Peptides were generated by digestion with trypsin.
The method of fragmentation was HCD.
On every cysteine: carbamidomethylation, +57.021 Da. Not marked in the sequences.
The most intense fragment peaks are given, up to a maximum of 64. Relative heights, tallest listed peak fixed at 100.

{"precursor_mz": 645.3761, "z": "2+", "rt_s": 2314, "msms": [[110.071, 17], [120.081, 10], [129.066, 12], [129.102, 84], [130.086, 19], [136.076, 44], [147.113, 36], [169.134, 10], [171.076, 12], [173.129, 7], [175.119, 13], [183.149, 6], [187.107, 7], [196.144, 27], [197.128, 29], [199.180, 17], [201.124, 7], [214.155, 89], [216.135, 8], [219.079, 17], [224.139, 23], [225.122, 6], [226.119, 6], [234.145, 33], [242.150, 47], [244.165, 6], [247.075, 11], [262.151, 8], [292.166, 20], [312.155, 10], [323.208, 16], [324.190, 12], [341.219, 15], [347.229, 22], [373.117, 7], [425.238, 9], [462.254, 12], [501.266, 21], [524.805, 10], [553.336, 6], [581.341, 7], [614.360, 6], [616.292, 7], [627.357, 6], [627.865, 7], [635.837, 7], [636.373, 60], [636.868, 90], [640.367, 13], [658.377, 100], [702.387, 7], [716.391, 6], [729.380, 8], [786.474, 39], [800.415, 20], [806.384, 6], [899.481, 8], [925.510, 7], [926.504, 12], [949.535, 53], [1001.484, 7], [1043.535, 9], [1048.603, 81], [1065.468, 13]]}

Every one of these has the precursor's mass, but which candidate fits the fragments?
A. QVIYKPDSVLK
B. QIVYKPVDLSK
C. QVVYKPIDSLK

B, peptide QIVYKPVDLSK.

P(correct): 0.99
Peak annotations:
* 147.11 = y1
* 234.15 = y2
* 347.23 = y3
* 462.25 = y4
* 658.38 = y6
* 786.47 = y7
* 949.54 = y8
* 1048.60 = y9
* 524.81 = y9(2+)
* 242.15 = b2
* 341.22 = b3
* 129.10 = y1-H2O
* 130.09 = y1-NH3
* 216.14 = y2-H2O
* 640.37 = y6-H2O
* 224.14 = b2-H2O
* 225.12 = b2-NH3
* 323.21 = b3-H2O
* 324.19 = b3-NH3
* 614.36 = b5-H2O
* 925.51 = b8-H2O
* 926.50 = b8-NH3
* 214.16 = a2
* 636.37 = prec-H2O(2+)
* 636.87 = prec-NH3(2+)
* 169.13 = int. PV-CO
* 173.13 = int. LS-CO
* 197.13 = int. PV
* 201.12 = int. LS
* 292.17 = int. YK
* 312.16 = int. PVD
* 425.24 = int. PVDL
* 136.08 = imm(Y)